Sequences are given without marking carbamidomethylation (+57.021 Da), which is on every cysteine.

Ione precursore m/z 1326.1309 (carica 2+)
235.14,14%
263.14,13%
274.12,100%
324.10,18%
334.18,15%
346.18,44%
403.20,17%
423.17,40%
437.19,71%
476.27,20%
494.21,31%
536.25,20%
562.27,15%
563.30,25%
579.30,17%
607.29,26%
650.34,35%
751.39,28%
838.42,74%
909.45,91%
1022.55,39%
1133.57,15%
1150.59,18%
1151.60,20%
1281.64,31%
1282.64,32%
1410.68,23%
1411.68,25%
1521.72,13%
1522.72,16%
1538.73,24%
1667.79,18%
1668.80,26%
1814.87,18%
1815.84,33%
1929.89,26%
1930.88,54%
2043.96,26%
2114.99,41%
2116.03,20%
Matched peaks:
| m/z | ion |
|---|---|
| 476.27 | y4 |
| 563.30 | y5 +S |
| 650.34 | y6 +S |
| 274.12 | b2 +LC |
| 437.19 | b3 +Y |
| 536.25 | b4 +V |
| 607.29 | b5 +A |
| 1522.72 | y14-H2O |
| 579.30 | a5 |
| 334.18 | internal-YVA |
| 423.17 | internal-CYV |
| 494.21 | internal-CYVA |
Matches:
1. LCYVALDFEQEM[Oxidation]RTAASSSSLEK, probability 0.90
Formula: C112H179N29O41S2
Monoisotopic mass: 2650.2255 Da
Mass error: +8.2 ppm
Intensity explained: 34%
From protein: Actin (DPMN_090914, A0A9D4L0N4)
Protein positions: 217-239
Observed mass: 2650.247 Da

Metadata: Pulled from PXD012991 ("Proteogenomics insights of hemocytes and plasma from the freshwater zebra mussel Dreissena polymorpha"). The biological material was derived from Dreissena polymorpha. Proteins were cut into peptides with trypsin. Spectra from Q Exactive.